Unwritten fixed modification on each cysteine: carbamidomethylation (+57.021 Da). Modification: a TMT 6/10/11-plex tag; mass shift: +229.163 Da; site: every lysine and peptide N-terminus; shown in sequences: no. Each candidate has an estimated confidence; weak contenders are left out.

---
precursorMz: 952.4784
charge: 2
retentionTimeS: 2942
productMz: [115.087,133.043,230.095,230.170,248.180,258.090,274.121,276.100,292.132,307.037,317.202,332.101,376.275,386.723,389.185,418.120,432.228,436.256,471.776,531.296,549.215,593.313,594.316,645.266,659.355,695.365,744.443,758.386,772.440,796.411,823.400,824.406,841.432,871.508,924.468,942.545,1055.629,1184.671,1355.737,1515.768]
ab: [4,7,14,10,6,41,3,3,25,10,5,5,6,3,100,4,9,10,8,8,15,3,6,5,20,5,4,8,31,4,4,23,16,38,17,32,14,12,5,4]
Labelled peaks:
- 292.132: y2 +CL
- 389.185: y3 +P
- 549.215: y4 +C
- 317.202: b1 +S
- 432.228: b2 +D
- 531.296: b3 +V
- 659.355: b4 +Q
- 772.440: b5 +L
- 871.508: b6 +V
- 942.545: b7 +A
- 1055.629: b8 +L
- 1184.671: b9 +E
- 1355.737: b11 +GN
- 1515.768: b12 +C
- 274.121: y2-H2O
- 744.443: a5
- 230.095: CP-CO internal
- 258.090: CP internal
- 332.101: GNC internal
- 418.120: CPC internal
- 133.043: immonium C(cam)
- 230.170: cleaved tag
Peptide call: SDVQLVALEGNCPCL
ID confidence: 0.99
Elemental formula: C77[13C]4H135N20[15N]O27S2 | Calculated mass: 1902.9382 Da | Error: +2.1 ppm | Taxon: Oceanidesulfovibrio marinus | Measured neutral mass: 1902.942 Da | Residues whose order the peaks leave open: G10-N11, C14-L15

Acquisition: In terms of species, the sample is from Oceanidesulfovibrio marinus. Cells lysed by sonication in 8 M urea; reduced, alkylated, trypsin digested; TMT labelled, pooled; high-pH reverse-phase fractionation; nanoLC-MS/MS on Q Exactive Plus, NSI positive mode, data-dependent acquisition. Conditions of this sample: run type: fraction series; strain: CS1; material: cells. Proteolysis: trypsin. The spectra come from Q Exactive Plus, and fragmentation was by HCD.